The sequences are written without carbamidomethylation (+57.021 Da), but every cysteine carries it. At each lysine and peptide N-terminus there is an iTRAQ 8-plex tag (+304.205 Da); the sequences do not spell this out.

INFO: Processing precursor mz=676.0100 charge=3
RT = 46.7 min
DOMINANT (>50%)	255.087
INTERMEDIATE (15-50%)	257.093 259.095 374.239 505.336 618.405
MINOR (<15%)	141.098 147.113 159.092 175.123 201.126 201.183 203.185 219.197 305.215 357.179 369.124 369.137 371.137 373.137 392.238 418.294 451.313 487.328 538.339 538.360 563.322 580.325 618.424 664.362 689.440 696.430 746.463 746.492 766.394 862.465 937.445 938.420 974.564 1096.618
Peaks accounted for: y5 = 563.32, y7 = 862.47, b3 = 580.33, b4 = 766.39, immonium W = 159.09, intact tag = 305.22
Top hit: TSSWVSPDWLTSLSR, probability 90%
Mods: only the fixed ones; Molecular formula: C84[13C]7H140N23[15N]O28; Calculated monoisotopic mass: 2025.0474 Da; Precursor error: -19.3 ppm; Share of listed intensity explained: 12%; From protein: Carotene epsilon-monooxygenase (Ahy_A02g005548, A0A445E764); Measured neutral mass: 2025.008 Da

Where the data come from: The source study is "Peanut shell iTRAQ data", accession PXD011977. This sample is of Arachis hypogaea origin. Recorded for this sample: run type: fraction series; material: shell; extract: high-pH reversed-phase peptide fraction; itraq channels: mixed treatment conditions. Digested with trypsin. The instrument used was TripleTOF 5600.